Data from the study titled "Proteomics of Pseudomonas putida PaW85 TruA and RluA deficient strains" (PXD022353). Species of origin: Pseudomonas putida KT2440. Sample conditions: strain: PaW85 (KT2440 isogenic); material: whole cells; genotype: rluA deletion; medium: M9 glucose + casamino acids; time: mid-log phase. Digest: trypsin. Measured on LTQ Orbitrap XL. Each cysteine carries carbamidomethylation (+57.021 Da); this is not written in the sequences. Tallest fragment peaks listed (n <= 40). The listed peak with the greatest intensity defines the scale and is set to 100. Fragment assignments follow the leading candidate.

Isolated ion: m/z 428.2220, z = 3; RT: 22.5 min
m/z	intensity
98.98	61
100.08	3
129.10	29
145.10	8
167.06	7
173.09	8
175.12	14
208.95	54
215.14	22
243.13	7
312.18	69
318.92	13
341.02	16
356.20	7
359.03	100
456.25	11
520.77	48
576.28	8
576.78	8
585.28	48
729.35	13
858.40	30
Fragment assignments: 175.12 [y1 +R]; 312.18 [y2 +H]; 356.20 [y5^2 +KRD]; 456.25 [y7^2 +AE]; 520.77 [y8^2 +E]; 585.28 [y9^2 +E]; 243.13 [b2 +IE]; 576.28 [y9-H2O^2]; 576.78 [y9-NH3^2]; 215.14 [a2]
Peptide: IEEAEKRDHR
Estimated probability: 99%
Modifications: none
Calculated monoisotopic mass: 1281.6426 Da
Backbone bonds with an ion: 6 of 9
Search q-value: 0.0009
Protein: Threonine--tRNA ligase (thrS, Q88K27)
Observed mass: 1281.644 Da